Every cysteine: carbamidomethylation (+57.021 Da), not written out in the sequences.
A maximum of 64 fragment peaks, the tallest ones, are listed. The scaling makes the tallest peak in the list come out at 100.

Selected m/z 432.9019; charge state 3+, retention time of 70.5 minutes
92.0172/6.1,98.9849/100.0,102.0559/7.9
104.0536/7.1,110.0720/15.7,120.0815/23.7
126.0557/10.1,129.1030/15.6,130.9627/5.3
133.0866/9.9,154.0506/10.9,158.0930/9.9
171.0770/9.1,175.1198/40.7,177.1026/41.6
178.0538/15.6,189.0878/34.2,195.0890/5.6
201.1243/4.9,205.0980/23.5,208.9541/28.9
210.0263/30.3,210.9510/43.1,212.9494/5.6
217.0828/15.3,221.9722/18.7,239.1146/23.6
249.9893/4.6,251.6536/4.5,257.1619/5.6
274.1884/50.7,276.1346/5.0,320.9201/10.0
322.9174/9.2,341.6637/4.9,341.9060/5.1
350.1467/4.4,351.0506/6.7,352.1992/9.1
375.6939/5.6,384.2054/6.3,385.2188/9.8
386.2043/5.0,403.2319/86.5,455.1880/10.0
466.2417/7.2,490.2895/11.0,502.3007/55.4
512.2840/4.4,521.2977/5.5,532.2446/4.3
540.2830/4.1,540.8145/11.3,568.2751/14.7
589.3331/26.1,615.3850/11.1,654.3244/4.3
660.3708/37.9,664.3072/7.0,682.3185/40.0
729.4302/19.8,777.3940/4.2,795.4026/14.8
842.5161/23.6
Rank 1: SETHLNIVEVR (very strong, 99%)
PTMs: none
Backbone bonds with an ion: 9 of 10
Measured neutral mass: 1295.684 Da
Ion assignments: 403.2319 y3; 502.3007 y4; 274.1884 y2; 175.1198 y1; 682.3185 b6; 189.0878 a2; 239.1146 int. TH; 842.5161 y7; 729.4302 y6; 110.0720 immonium H; 217.0828 b2; 795.4026 b7; 568.2751 b5; 540.8145 y9^2+; 615.3850 y5; 490.2895 y8^2+; 455.1880 b4; 158.0930 y1-NH3; 385.2188 y3-H2O; 352.1992 int. THL; 102.0559 immonium E; 466.2417 int. THLN; 664.3072 b6-H2O; 257.1619 y2-NH3; 386.2043 y3-NH3; 341.6637 b6^2+; 251.6536 y4^2+; 654.3244 a6; 777.3940 b7-H2O; 540.2830 a5

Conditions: Proteins were subjected to digestion with trypsin. Instrument = Q Exactive.